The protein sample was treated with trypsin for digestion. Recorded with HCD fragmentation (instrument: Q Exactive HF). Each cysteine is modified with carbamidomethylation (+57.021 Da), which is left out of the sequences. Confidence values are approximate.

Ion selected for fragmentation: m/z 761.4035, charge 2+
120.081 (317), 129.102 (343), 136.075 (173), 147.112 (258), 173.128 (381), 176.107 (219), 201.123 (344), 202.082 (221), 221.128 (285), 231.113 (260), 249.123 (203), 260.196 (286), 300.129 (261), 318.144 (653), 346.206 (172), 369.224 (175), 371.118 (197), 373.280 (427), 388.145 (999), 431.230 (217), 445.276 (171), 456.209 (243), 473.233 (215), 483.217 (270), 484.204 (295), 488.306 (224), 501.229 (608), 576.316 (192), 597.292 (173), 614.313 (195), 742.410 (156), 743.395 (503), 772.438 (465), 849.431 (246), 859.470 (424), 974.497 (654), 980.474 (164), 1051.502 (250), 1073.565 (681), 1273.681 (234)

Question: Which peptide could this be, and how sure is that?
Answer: FTSIVDSPVMVQAK - 99%

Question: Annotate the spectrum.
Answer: 120.081 [imm F], 129.102 [y(1)-H2O], 147.112 [y(1)], 201.123 [y(2)-NH3], 221.128 [a(2)], 231.113 [b(2)-H2O], 249.123 [b(2)], 318.144 [b(3)-H2O], 346.206 [y(3)], 431.230 [b(4)-H2O], 445.276 [y(4)], 576.316 [y(5)], 772.438 [y(7)], 859.470 [y(8)], 974.497 [y(9)], 1073.565 [y(10)], 1273.681 [y(12)]

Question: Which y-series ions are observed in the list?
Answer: y1, y3, y4, y5, y7, y8, y9, y10 and y12.